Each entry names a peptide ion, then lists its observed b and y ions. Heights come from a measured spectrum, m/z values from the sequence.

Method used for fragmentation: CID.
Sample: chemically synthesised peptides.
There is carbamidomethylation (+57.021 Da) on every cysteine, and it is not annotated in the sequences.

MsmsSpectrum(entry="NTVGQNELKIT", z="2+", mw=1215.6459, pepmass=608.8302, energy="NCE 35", productMz=[549.301, 492.759, 984.511, 902.494, 856.416, 233.150, 361.245, 1001.563, 501.285, 216.098, 315.166, 474.329, 500.246, 743.332, 717.414, 1097.595, 551.809, 845.473, 372.188], I=[1000, 590, 570, 240, 220, 120, 120, 100, 80, 60, 60, 50, 50, 50, 40, 40, 30, 20, 10], assignment=["b10++", "b9++", "b9", "y8", "b8", "y2", "y3", "y9", "y9++", "b2", "b3", "y4", "b5", "b7", "y6", "b10", "y10++", "y7", "b4"])

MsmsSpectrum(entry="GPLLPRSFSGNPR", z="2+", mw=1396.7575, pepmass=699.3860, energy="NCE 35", productMz=[1126.600, 764.369, 509.265, 677.337, 268.166, 565.807, 1017.522, 272.172, 530.268, 634.404, 868.504, 1223.653, 955.536, 1012.557, 381.250, 443.236, 612.330, 622.349, 670.875, 386.215, 460.738, 478.302, 563.804, 721.436, 1130.607, 920.470], I=[1000, 500, 440, 440, 300, 300, 220, 200, 200, 200, 180, 180, 140, 120, 100, 80, 60, 60, 60, 40, 40, 40, 40, 40, 40, 20], assignment=["b11", "y7", "y9++", "y6", "b3", "y10++", "y9", "y2", "y5", "b6", "b8", "b12", "b9", "b10", "b4", "y4", "b12++", "y11++", "y12++", "y3", "y8++", "b5", "b11++", "b7", "y10", "y8"])

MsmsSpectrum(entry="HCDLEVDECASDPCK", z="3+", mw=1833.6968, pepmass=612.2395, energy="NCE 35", productMz=[404.196, 844.803, 716.261, 658.748, 519.223, 677.292, 754.319, 579.713, 655.250, 606.255, 499.698, 837.323, 869.346, 998.388, 419.165, 590.734, 541.200, 483.686, 526.208, 764.788, 377.663, 966.366, 1081.392, 307.143, 435.177, 849.326, 1158.419, 328.129, 339.150, 413.124, 711.797, 260.115, 298.097, 1431.515], I=[1000, 910, 780, 700, 550, 530, 520, 430, 430, 420, 360, 340, 240, 240, 230, 190, 180, 130, 80, 80, 70, 70, 70, 50, 50, 40, 30, 20, 20, 20, 20, 10, 10, 10], assignment=["y3", "b14++", "b12++", "b11++", "y4", "y6", "b6", "b9++", "b5", "y5", "b8++", "y7", "b7", "b8", "y7++", "y10++", "y9++", "y8++", "b4", "b13++", "b6++", "y8", "y9", "y2", "b7++", "y14++", "b9", "b5++", "y6++", "b3", "y12++", "y4++", "b2", "b12"])

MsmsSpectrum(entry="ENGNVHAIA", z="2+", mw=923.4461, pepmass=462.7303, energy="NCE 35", productMz=[418.206, 411.235, 681.368, 510.303, 244.093, 203.139, 398.209, 722.322, 361.664, 624.346, 835.406], I=[1000, 281, 219, 125, 94, 62, 62, 62, 31, 31, 31], assignment=["b8++", "y4", "y7", "y5", "b2", "y2", "y8++", "b7", "b7++", "y6", "b8"])

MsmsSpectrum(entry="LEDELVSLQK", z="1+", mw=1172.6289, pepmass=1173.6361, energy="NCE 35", productMz=[475.287, 816.483, 931.509, 687.440, 574.356, 899.472, 786.388, 358.161, 600.288, 699.356, 487.203, 1027.531, 388.255, 1060.552], I=[1000, 562, 562, 461, 438, 247, 236, 225, 202, 191, 180, 157, 135, 34], assignment=["y4", "y7", "y8", "y6", "y5", "b8", "b7", "b3", "b5", "b6", "b4", "b9", "y3", "y9"])

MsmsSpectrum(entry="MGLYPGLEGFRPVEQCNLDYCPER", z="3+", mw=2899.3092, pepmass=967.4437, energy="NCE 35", productMz=[1218.557, 1020.457, 1084.978, 1300.089, 1170.543, 724.308, 302.153, 465.217, 840.361, 918.439, 1221.609, 839.335, 861.417, 1089.011, 1141.520, 1385.142, 732.375, 952.419], I=[1000, 90, 70, 70, 50, 40, 30, 30, 30, 30, 30, 20, 20, 20, 20, 20, 10, 10], assignment=["y20++", "y16++", "y17++", "y21++", "b20++", "y5", "b3", "b4", "y13++", "b9", "b11", "y6", "b8", "b19++", "y18++", "y23++", "b7", "y7"])

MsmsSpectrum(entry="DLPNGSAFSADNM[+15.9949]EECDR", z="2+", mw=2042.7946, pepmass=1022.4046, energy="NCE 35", productMz=[908.349, 1242.436, 1389.505, 1084.367, 969.340, 1155.404, 1460.542, 802.373, 960.442, 450.177, 889.405, 964.891, 579.219, 655.305, 708.262, 855.297, 1075.469, 1547.574, 1604.595, 584.267, 1336.547, 1594.633], I=[1000, 190, 110, 100, 80, 80, 60, 50, 40, 30, 30, 30, 20, 20, 20, 20, 20, 20, 20, 10, 10, 10], assignment=["y16++", "y10", "y11", "y8", "y7", "y9", "y12", "b8", "b10", "y3", "b9", "y17++", "y4", "b7", "y5", "y6", "b11", "y13", "y14", "b6", "b13", "b15"])

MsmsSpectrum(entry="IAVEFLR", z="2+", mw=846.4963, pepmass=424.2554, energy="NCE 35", productMz=[663.382, 185.128, 564.314, 332.195, 435.271, 734.420, 284.197, 413.239, 288.203, 175.119, 560.308, 673.392], I=[1000, 360, 360, 190, 160, 160, 80, 60, 30, 20, 20, 20], assignment=["y5", "b2", "y4", "y5++", "y3", "y6", "b3", "b4", "y2", "y1", "b5", "b6"])

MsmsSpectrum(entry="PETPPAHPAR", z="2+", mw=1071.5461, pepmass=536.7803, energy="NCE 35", productMz=[745.410, 373.209, 423.733, 328.150, 648.358, 846.458, 227.103, 522.256, 343.209, 730.352, 324.682, 480.268, 488.254, 425.203, 551.305, 175.119, 593.293, 898.442, 276.156, 365.680, 449.725, 975.501, 246.156], I=[1000, 940, 770, 430, 360, 350, 240, 230, 200, 170, 130, 110, 110, 70, 70, 50, 40, 40, 30, 20, 20, 20, 10], assignment=["y7", "y7++", "y8++", "b3", "y6", "y8", "b2", "b5", "y3", "b7", "y6++", "y4", "y9++", "b4", "y5", "y1", "b6", "b9", "y5++", "b7++", "b9++", "y9", "y2"])

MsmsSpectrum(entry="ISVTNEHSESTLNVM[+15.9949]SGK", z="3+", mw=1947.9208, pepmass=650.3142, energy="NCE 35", productMz=[874.910, 918.426, 825.375, 774.852, 537.270, 438.202, 865.445, 764.397, 584.779, 952.477, 201.123, 593.273, 644.325, 706.836, 401.239, 476.742, 717.830, 756.370, 901.915, 291.166, 382.702, 433.226, 499.233, 515.282, 541.263, 542.749, 829.888, 873.404, 997.458, 1084.491, 326.160, 434.712, 781.384, 868.416, 1081.519, 1168.551, 1185.538], I=[1000, 660, 510, 130, 100, 90, 80, 70, 60, 50, 40, 40, 40, 40, 30, 30, 30, 30, 30, 20, 20, 20, 20, 20, 20, 20, 20, 20, 20, 20, 10, 10, 10, 10, 10, 10, 10], assignment=["y16++", "y17++", "y15++", "y14++", "y5", "y4", "y8", "y7", "y11++", "y9", "b2", "b11++", "b6", "b13++", "b4", "y9++", "y13++", "b14++", "b17++", "y3", "y7++", "y8++", "b9++", "b5", "y10++", "b10++", "b15++", "b16++", "b9", "b10", "y6++", "b8++", "b7", "b8", "y10", "y11", "b11"])